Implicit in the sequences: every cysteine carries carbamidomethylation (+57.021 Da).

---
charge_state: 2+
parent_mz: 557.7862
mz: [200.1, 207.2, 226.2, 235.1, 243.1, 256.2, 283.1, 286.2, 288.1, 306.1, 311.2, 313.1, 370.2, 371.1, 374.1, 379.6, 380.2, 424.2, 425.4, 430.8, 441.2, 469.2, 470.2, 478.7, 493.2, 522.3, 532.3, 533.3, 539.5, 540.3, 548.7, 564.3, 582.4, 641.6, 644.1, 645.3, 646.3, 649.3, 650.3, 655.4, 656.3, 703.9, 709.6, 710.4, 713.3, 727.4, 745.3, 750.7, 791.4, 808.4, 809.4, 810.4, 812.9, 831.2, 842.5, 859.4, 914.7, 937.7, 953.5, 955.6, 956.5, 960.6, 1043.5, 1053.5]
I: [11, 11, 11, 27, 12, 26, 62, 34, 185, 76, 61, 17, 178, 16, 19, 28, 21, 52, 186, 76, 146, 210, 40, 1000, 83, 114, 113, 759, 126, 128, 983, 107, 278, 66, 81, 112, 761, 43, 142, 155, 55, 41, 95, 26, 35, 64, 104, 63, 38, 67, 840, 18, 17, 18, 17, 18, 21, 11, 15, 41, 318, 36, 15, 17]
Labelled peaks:
  256.2 y2
  288.1 b3-H2O
  306.1 b3
  370.2 y3
  371.1 y3 M+1
  441.2 a4
  469.2 b4
  470.2 b4 M+1
  478.7 y7++
  522.3 y8++
  533.3 y4
  548.7 precursor-H2O++
  564.3 b5-H2O
  582.4 b5
  646.3 y5
  727.4 b6-H2O
  745.3 b6
  791.4 y6-H2O
  809.4 y6
  810.4 y6 M+1
  859.4 b7
  956.5 y7
Call: ASFYIYNTK[Label:13C(6)15N(2)] [0.99]
Modified residues: a heavy SILAC label on K9 | Theoretical neutral mass: 1113.5586 Da | Precursor error: -0.7 ppm | Explained intensity: 73% | Source protein: Probable cysteine desulfurase (csd, P63518) | Protein positions: 384-392 | Stretches of unproven order: T8-K9

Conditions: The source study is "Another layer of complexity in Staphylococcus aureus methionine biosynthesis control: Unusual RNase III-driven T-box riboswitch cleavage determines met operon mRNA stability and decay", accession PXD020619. The biological source of the sample is Staphylococcus aureus subsp. aureus str. Newman. Sample details: strain: Newman; material: cells; medium: chemically defined medium without methionine; treatment: methionine addition after methionine deprivation; dose: 10 mM methionine. The enzyme used for digestion was trypsin. Low-resolution MS/MS; allow 0.5 m/z on fragment masses.